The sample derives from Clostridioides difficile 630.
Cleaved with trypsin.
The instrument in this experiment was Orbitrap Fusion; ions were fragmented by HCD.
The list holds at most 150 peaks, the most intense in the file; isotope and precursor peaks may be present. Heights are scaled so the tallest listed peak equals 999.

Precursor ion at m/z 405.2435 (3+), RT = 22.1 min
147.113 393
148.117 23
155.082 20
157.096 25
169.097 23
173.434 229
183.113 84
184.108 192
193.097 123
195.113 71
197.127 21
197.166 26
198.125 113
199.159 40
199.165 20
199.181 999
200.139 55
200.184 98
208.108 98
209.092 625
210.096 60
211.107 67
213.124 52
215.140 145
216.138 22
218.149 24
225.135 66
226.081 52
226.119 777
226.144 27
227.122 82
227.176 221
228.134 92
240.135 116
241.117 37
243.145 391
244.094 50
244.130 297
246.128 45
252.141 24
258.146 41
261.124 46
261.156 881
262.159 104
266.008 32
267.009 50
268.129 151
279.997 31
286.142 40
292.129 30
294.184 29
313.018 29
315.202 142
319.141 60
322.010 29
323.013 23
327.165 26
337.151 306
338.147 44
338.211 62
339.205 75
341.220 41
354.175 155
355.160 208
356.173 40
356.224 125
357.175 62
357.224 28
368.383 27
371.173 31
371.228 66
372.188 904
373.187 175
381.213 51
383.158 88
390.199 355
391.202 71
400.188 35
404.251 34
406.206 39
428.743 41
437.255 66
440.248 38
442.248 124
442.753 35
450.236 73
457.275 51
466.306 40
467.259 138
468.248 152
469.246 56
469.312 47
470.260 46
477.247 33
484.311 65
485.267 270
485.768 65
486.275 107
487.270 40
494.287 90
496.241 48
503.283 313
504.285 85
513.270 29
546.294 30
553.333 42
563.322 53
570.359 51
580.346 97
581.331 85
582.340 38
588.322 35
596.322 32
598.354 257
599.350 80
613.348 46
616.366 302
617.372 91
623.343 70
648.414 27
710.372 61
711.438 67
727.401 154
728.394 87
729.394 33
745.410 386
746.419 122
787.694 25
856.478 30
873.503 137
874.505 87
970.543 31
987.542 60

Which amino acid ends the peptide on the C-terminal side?
K, lysine.

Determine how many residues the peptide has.
A total of 10 residues.

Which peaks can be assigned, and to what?
a2: 199.181
y3-H2O: 372.188
y2: 261.156
y1: 147.113
y2-H2O: 243.145
y6: 745.410
y3: 390.199
y4: 503.283
y5: 616.366
y2-NH3: 244.130
y4-H2O: 485.267
b5: 598.354
b2: 227.176
y3-H2O isotope: 373.187
y6-H2O: 727.401
y7: 873.503
b6++: 356.224
y6 isotope: 746.419
int KE-H2O: 240.135
y2 isotope: 262.159
a2 isotope: 200.184
b5-H2O: 580.346
int IN: 228.134
y5 isotope: 617.372
y7 isotope: 874.505
y4 isotope: 504.285
b5-NH3: 581.331
y3 isotope: 391.202
b6: 711.438
y7++: 437.255
int KEL: 371.228
int KELI: 484.311
int IEN: 357.175
y8: 987.542
int IN-CO: 200.139
int EN-H2O: 226.081
a5: 570.359
int EN: 244.094
b4: 469.312
int LIEN: 470.260
int KE: 258.146
y7-NH3++: 428.743
b3: 341.220
b5-NH3 isotope: 582.340
y7-NH3: 856.478
y1 isotope: 148.117

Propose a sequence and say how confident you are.
LINKELIENK, probability 99%

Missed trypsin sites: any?
Yes, 1: after K4.